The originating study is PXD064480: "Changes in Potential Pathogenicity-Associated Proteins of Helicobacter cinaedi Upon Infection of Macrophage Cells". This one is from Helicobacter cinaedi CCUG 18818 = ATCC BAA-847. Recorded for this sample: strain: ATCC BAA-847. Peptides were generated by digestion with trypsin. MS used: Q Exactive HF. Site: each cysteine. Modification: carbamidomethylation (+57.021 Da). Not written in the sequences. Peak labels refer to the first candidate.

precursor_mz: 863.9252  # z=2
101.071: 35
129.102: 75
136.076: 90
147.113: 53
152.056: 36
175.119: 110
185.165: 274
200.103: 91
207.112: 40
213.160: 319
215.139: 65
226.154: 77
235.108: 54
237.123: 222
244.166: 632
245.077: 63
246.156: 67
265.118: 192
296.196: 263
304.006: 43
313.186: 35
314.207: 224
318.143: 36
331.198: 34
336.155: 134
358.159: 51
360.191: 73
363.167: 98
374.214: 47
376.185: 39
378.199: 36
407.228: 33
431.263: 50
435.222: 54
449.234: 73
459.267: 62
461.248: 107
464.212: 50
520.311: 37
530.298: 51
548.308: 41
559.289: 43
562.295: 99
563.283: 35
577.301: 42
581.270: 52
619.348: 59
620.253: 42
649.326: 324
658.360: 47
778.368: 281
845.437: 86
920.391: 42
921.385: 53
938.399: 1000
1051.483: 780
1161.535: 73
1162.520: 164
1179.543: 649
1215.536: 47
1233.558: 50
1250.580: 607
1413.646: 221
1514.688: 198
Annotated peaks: 101.071 [imm(Q)], 136.076 [imm(Y)], 175.119 [y1], 185.165 [a2], 200.103 [int AQ], 207.112 [int YA-CO], 213.160 [b2], 215.139 [int LT], 235.108 [int YA], 237.123 [int TY-CO], 246.156 [y2], 265.118 [int TY], 296.196 [b3-H2O], 313.186 [int AQL], 314.207 [b3], 318.143 [int TYA-H2O], 336.155 [int TYA], 360.191 [int LTY-H2O], 363.167 [int YAQ], 374.214 [y3], 378.199 [int LTY], 461.248 [y4], 464.212 [int TYAQ], 520.311 [a5], 530.298 [b5-H2O], 548.308 [b5], 562.295 [y5], 581.270 [y10-H2O^2+], 649.326 [y6], 658.360 [b6-H2O], 778.368 [y7], 920.391 [y8-H2O], 938.399 [y8], 1051.483 [y9], 1161.535 [y10-H2O], 1162.520 [y10-NH3], 1179.543 [y10], 1233.558 [y11-NH3], 1250.580 [y11], 1413.646 [y12], 1514.688 [y13]
Shortlist: {"VLTYAQLCESTSQAR": 0.99}
PTMs: only the fixed ones
Formula: C72H119N21O26S
Theoretical neutral mass: 1725.8356 Da
Precursor mass error: +0.2 ppm
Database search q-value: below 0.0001
Protein's organism: Helicobacter cinaedi
Observed mass: 1725.836 Da
Stretches of unproven order: V1-L2